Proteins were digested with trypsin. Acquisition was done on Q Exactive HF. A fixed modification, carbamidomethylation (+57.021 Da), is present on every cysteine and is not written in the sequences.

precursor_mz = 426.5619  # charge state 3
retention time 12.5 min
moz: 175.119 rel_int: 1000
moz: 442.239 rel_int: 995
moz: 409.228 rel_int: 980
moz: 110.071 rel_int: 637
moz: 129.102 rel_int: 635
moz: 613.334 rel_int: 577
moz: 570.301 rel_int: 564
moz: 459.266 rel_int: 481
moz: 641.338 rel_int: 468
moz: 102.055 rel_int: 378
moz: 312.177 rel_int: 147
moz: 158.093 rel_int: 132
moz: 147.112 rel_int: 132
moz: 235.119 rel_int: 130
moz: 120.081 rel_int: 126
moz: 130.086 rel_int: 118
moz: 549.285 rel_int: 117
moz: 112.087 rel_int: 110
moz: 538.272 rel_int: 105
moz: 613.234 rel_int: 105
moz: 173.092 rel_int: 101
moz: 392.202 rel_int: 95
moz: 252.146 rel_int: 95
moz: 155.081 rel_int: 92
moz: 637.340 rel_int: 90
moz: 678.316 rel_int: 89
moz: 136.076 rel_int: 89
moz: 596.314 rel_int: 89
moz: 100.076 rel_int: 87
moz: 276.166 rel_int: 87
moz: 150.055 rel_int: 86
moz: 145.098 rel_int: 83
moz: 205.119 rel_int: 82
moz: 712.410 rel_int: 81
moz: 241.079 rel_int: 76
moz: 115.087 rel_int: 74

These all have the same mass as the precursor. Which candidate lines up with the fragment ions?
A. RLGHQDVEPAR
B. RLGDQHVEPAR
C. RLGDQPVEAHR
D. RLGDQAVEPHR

D, namely RLGDQAVEPHR. b and y ions matched to peaks: 1 for A, 3 for B, 4 for C and 9 for D.

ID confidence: very high, 99%
Ions assigned:
175.119: y1
312.177: y2
409.228: y3
205.119: y3²⁺
538.272: y4
637.340: y5
442.239: b4
570.301: b5
641.338: b6
158.093: y1-NH3
392.202: y3-NH3
235.119: int. PH
102.055: imm(E)
110.071: imm(H)
112.087: imm(R-NH3)